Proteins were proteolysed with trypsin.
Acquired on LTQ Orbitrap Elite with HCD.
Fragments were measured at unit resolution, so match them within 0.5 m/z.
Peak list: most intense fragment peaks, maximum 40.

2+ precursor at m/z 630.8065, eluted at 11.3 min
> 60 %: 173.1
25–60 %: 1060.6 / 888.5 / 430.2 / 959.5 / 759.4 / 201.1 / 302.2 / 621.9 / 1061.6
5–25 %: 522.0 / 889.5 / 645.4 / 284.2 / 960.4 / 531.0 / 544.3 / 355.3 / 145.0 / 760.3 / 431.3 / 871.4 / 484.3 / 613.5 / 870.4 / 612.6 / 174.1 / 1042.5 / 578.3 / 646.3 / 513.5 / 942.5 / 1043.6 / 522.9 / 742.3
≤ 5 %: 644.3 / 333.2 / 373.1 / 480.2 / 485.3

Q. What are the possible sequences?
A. SLTAENTNPGEK (high)

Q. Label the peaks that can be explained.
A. 173.1 [a2], 201.1 [b2], 284.2 [b3-H2O], 302.2 [b3], 333.2 [y3], 355.3 [b4-H2O], 373.1 [b4], 430.2 [y4], 431.3 [y4 M+1], 480.2 [y9(2+)], 484.3 [b5-H2O], 522.0 [y10-H2O(2+)], 531.0 [y10(2+)], 544.3 [y5], 578.3 [y11-H2O(2+)], 621.9 [precursor-H2O(2+)], 645.4 [y6], 646.3 [y6 M+1], 742.3 [y7-NH3], 759.4 [y7], 760.3 [y7 M+1], 870.4 [y8-H2O], 871.4 [y8-NH3], 888.5 [y8], 889.5 [y8 M+1], 942.5 [y9-NH3], 959.5 [y9], 960.4 [y9 M+1], 1042.5 [y10-H2O], 1060.6 [y10], 1061.6 [y10 M+1]

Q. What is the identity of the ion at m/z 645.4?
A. Assignment for m/z 645.4: y6, i.e. the last 6 residues (TNPGEK), charge 1+.